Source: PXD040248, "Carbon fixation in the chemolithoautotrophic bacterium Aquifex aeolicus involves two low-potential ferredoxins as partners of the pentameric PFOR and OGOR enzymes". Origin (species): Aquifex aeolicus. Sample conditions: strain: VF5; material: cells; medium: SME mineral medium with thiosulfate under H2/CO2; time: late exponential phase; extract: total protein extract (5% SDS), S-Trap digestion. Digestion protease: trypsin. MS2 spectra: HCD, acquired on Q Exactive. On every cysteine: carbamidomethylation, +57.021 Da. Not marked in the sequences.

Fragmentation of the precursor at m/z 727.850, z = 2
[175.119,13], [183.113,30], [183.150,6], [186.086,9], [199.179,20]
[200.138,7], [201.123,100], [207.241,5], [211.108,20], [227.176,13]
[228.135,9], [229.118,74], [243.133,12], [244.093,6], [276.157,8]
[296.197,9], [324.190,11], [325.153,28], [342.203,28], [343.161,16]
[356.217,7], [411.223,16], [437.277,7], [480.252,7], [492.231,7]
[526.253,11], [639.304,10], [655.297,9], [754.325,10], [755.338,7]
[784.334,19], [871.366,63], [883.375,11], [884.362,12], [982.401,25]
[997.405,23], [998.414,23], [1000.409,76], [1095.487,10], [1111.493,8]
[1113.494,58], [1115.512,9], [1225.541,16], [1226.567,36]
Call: EVILESEEDTYK - confident
Backbone bonds with an ion: 8 of 11
What each peak is: 199.179 is internal IL-CO; 201.123 is a2; 211.108 is b2-H2O; 227.176 is internal IL; 229.118 is b2; 243.133 is internal LE; 324.190 is b3-H2O; 342.203 is b3; 356.217 is internal ILE; 411.223 is y3; 437.277 is b4-H2O; 526.253 is y4; 655.297 is y5; 784.334 is y6; 871.366 is y7; 982.401 is y8-H2O; 1000.409 is y8; 1095.487 is y9-H2O; 1113.494 is y9; 1226.567 is y10